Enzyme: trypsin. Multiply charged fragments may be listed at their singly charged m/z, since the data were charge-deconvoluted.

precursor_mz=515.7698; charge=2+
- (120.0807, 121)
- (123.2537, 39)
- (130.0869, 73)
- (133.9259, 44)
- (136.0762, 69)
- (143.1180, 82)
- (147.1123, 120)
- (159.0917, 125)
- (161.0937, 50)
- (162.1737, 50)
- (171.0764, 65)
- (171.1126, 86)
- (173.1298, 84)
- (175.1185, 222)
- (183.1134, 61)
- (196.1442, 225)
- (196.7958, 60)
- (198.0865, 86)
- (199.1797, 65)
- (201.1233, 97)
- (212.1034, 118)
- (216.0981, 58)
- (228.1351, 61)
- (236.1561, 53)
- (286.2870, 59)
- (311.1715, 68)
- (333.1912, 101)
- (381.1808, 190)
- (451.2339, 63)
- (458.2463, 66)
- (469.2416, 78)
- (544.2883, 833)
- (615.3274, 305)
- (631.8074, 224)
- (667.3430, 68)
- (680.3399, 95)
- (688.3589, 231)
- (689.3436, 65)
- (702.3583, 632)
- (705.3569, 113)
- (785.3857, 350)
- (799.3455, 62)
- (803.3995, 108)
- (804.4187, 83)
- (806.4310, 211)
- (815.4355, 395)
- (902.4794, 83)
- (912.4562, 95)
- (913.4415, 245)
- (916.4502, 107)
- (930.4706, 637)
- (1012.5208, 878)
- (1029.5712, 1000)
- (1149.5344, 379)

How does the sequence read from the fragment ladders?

For precursor m/z 515.7698 and charge 2+: neutral mass 1029.525 Da.

y-ion ladder, read starting at the C-terminus, from H2O plus a proton (19.018):
y1 147.1123: +128.0945 = K
y2 333.1912: +186.0789 = W
y4 544.2883: +211.0971 = possibly N + P (order not shown)
y5 615.3274: +71.0391 = A
y6 702.3583: +87.0309 = S
y7 815.4355: +113.0772 = L/I
y8 902.4794: +87.0439 = S
Gap from the last y ion to MH+: 128.05 = Q

Putting the steps together: QSLSA[211.0971 Da]WK. This is not a full sequence. Read L as L or I.

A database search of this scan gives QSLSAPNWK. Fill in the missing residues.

The gap of 211.0971 is PN, calculated 211.096.
Whole peptide: calculated 1029.524 Da, measured 1029.525.

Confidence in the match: 99%
Matched peaks: y1 at 147.1123, y2 at 333.1912, y4 at 544.2883, y5 at 615.3274, y6 at 702.3583, y7 at 815.4355, y8 at 902.4794, b2 at 216.0981, y1-NH3 at 130.0869, b2-H2O at 198.0865, b3-H2O at 311.1715, b5-H2O at 469.2416, b7-H2O at 680.3399, imm(W) at 159.0917